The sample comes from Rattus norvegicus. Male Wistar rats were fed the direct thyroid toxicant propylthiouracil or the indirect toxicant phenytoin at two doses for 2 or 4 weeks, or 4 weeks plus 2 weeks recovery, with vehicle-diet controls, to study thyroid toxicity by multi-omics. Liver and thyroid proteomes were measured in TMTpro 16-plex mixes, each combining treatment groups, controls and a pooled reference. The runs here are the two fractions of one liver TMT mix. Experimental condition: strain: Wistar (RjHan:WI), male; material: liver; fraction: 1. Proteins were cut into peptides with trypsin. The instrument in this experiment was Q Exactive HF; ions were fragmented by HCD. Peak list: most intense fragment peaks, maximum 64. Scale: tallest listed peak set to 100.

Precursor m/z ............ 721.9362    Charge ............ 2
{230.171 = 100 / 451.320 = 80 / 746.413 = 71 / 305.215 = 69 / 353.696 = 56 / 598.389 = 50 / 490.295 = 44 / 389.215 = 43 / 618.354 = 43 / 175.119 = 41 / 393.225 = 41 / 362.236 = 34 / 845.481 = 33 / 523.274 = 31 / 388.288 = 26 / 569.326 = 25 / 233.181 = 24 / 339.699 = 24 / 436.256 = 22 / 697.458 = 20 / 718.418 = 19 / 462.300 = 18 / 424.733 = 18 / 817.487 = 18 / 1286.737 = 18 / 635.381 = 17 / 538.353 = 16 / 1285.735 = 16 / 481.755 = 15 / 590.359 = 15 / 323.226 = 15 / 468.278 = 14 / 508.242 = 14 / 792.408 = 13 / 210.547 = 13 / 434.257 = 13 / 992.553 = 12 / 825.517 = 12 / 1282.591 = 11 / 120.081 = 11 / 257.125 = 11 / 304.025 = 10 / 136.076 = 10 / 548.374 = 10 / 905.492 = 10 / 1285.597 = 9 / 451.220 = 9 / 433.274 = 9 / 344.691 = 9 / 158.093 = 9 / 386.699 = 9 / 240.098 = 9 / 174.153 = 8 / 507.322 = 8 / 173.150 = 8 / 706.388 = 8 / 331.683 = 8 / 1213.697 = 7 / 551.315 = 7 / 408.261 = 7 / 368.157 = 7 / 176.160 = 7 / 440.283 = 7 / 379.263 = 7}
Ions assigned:
120.081	imm. F
305.215	intact tag
362.236	b1+
451.320	y1+
462.300	a2+
490.295	b2+
590.359	a3+
598.389	y2+
618.354	b3+
697.458	y3+
718.418	a4+
746.413	b4+
817.487	a5+
825.517	y4+
845.481	b5+
992.553	b6+
Putative IDs:
#1 (tmtpro)-GQQQVFK(tmtpro): secure
Mods: a TMTpro tag on the N-terminus and a TMTpro tag on K7
Bond coverage: 6 of 6
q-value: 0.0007
Organism: Rattus norvegicus
Precursor neutral mass: 1441.858 Da
Order not shown by the fragments: none